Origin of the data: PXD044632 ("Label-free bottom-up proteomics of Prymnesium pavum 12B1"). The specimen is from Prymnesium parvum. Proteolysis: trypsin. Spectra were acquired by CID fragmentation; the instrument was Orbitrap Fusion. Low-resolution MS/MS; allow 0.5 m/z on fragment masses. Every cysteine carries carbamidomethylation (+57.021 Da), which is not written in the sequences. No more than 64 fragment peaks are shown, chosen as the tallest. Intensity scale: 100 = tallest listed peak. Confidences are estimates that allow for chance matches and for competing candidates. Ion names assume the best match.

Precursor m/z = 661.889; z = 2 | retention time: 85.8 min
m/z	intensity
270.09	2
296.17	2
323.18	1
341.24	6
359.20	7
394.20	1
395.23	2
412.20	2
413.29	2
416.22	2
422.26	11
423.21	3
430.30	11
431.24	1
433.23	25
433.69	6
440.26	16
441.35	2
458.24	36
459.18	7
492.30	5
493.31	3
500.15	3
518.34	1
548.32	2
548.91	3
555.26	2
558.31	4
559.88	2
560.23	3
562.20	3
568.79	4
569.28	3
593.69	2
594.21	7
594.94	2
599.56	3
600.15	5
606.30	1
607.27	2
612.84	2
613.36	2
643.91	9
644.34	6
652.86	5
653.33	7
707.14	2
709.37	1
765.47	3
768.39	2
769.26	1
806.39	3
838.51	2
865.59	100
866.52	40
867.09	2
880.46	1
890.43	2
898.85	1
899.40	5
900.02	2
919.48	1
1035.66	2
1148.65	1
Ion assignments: y5 at 558.31 | y8 +PPI at 865.59 | y8^2 at 433.23 | y10 +GL at 1035.66 | b5 at 458.24 | b6 +P at 555.26 | b8 +PI at 765.47 | b3-18 at 270.09 | b5-18 at 440.26 | a5 at 430.30 | p-18^2 at 652.86 | b5-18 iso1 at 441.35 | b5 iso1 at 459.18 | y8 iso1 at 866.52
Possible sequences:
1. VSTGLPPIGNIVR [0.99]
PTMs: none | Calculated mass: 1321.7718 Da | Share of listed intensity explained: 63% | From protein: Cullin family profile domain-containing protein (AB1Y20_019847, A0AB34JW91) | Location: 296-308 | Observed mass: 1321.763 Da